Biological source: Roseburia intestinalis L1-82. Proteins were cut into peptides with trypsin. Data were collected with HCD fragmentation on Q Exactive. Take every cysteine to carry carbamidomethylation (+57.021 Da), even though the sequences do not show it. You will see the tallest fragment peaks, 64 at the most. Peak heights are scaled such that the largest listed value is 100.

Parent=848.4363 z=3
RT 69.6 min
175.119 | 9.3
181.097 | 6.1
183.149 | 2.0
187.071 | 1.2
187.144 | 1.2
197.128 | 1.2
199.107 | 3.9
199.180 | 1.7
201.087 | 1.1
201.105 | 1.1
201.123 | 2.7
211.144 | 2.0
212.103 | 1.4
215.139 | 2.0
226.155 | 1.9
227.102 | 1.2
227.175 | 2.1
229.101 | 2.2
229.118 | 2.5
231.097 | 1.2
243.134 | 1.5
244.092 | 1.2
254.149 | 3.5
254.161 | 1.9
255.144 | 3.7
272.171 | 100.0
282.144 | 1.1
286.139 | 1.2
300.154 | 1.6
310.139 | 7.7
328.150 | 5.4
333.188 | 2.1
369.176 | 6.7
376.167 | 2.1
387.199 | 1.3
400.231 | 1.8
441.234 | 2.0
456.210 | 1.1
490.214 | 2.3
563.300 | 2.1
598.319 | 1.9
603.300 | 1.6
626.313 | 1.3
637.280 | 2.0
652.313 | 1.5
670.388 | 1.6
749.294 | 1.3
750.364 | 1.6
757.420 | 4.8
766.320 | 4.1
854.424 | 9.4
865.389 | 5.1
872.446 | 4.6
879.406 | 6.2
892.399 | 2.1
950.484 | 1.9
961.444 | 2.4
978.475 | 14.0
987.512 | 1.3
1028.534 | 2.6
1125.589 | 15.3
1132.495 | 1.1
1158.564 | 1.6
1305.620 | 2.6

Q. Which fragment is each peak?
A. 175.119: y1, 181.097: int(PT-H2O), 183.149: a2, 197.128: int(VP), 199.107: int(PT), 199.180: int(IL-CO), 201.105: int(PM-CO), 201.123: int(EV-CO), 211.144: b2, 215.139: int(EL-CO), 227.175: int(IL), 229.101: int(PM), 229.118: int(EV), 231.097: int(TE), 243.134: int(EL), 254.149: int(PGV), 254.161: y2-H2O, 255.144: y2-NH3, 272.171: y2, 310.139: int(PTE-H2O), 328.150: int(PTE), 369.176: int(PGVD), 376.167: int(PMF), 387.199: y3, 441.234: int(PTEL), 456.210: int(PGVDS), 490.214: int(PMFN), 563.300: y11^2, 603.300: b5, 637.280: int(PMFNF), 670.388: y6, 750.364: b6, 757.420: y7, 766.320: int(PMFNFE), 872.446: y8, 879.406: b7, 950.484: a8, 961.444: b8-NH3, 978.475: b8, 1028.534: y10, 1125.589: y11, 1158.564: b10-H2O, 1305.620: b11

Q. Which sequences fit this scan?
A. IPMFNFEVPTELPGVDSGILDPR - 0.99

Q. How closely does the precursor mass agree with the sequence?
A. The error is +3.7 ppm relative to the theoretical m/z of 848.4332.